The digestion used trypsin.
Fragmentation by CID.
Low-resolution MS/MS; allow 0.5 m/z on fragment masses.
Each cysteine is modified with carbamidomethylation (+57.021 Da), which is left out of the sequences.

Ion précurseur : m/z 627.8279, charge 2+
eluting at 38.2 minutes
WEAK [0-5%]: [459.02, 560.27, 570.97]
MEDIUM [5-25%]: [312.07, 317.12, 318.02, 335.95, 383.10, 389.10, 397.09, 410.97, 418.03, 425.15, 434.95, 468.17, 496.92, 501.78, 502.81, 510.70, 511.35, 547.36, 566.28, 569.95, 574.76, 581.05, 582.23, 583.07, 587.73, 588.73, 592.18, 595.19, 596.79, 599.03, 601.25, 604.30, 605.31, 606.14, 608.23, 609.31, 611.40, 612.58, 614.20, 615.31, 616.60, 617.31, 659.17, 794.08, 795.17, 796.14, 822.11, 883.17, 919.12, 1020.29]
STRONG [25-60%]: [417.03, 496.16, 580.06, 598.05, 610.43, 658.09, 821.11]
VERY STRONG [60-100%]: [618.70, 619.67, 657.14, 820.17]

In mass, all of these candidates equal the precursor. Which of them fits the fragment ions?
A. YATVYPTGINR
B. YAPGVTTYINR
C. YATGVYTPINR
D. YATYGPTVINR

Best fit: A

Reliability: 0.99
Explained peaks:
318.02: b3-H2O
335.95: b3
417.03: b4-H2O
418.03: b4-H2O iso1
434.95: b4
459.02: y4
510.70: y9^2
560.27: y5
580.06: b5-H2O
598.05: b5
599.03: b5 iso1
618.70: p-H2O^2
657.14: y6
658.09: y6 iso1
820.17: y7
821.11: y7 iso1
919.12: y8
1020.29: y9